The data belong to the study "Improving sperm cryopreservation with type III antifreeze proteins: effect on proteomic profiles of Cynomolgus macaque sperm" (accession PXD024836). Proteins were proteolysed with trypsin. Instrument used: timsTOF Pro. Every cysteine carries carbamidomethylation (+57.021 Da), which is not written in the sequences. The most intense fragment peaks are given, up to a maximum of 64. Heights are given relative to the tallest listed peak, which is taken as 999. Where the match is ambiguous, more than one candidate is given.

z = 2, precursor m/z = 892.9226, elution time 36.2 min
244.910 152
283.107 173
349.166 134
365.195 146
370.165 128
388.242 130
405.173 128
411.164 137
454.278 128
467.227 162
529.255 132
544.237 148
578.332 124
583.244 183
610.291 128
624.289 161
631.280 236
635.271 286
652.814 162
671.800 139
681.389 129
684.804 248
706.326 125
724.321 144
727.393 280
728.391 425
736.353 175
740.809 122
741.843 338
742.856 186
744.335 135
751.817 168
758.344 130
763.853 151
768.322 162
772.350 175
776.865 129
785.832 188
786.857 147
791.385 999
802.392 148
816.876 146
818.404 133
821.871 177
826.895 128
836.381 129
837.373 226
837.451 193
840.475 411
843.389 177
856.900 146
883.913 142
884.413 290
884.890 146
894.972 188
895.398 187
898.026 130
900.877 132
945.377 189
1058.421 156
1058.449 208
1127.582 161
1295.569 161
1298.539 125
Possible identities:
1. WQTDYNHLPTGPLDK (0.60)
2. anything else (0.40)
Measured neutral mass: 1783.831 Da
Fragment matches: 791.385 (y14-NH3++), 840.475 (y8+), 884.413 (prec-NH3++), 727.393 (y7+), 1058.449 (b8+), 945.377 (b7+), 1295.569 (b11-H2O+), 365.195 (int. NHL), 883.913 (prec-H2O++)